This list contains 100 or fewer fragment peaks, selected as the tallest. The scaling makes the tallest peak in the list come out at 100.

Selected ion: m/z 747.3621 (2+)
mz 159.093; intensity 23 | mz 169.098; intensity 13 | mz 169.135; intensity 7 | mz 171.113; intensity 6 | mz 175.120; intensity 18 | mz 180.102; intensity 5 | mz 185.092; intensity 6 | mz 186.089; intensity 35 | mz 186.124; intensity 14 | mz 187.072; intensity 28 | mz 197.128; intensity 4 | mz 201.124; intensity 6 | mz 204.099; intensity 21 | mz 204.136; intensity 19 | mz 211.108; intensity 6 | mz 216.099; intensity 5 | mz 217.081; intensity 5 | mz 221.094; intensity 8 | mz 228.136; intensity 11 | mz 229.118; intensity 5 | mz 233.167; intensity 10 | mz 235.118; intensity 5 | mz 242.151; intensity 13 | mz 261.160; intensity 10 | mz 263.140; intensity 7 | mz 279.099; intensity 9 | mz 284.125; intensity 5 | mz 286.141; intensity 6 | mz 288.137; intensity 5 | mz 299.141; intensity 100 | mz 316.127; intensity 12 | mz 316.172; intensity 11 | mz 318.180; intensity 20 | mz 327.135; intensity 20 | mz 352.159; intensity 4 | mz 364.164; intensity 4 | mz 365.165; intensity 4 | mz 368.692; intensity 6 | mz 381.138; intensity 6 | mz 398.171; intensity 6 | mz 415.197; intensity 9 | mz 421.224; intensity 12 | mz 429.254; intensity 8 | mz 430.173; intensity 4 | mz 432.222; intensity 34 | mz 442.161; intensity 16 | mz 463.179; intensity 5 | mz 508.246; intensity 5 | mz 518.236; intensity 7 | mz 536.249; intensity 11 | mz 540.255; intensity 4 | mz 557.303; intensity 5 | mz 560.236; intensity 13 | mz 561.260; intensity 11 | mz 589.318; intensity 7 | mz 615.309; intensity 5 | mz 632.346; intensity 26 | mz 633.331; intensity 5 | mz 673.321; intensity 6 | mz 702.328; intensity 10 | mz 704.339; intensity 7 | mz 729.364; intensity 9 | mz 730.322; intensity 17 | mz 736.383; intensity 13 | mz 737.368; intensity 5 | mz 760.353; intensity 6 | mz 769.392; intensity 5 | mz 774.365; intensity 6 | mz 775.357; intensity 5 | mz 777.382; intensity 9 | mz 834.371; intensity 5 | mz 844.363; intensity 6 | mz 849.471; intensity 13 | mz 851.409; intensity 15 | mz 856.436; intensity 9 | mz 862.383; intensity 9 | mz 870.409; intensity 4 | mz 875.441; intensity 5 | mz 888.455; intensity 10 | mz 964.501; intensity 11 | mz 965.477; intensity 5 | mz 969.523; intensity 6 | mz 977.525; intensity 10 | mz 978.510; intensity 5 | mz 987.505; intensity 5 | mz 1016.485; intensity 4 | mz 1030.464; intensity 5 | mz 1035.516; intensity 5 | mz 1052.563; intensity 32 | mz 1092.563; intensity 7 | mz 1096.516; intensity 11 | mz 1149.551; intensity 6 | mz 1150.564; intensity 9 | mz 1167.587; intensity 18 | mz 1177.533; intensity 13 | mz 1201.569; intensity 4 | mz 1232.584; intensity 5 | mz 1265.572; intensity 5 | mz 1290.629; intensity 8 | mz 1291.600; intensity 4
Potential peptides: {"YYDPVSHPAFLQG": "99%"}
PTMs: none; Chemical formula: C71H96N16O20; Share of listed intensity explained: 38%; Bonds covered: 8 of 12; Organism: Bombyx mori; Termini: one end was not made by the enzyme; Order not shown by the fragments: P4-V5, P8-A9, Q12-G13
Ions assigned:
  186.09 y2-H2O+
  187.07 y2-NH3+
  204.10 y2+
  299.14 a2+
  327.14 b2+
  421.22 internal PVSH
  429.25 internal PAFL
  442.16 b3+
  615.31 y6-NH3+
  632.35 y6+
  769.39 y7+
  844.36 b7-H2O+
  856.44 y8+
  862.38 b7+
  1030.46 b9+
  1035.52 y10-NH3+
  1052.56 y10+
  1149.55 y11-H2O+
  1150.56 y11-NH3+
  1167.59 y11+
  1177.53 b10+
  1290.63 b11+

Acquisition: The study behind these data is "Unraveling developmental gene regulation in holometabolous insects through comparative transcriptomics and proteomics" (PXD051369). Source species: Bombyx mori. Sample details: material: whole animal; time: egg, freshly laid (white); stage: egg. Digestion enzyme: trypsin. MS/MS on Orbitrap Exploris 480, fragmentation by HCD.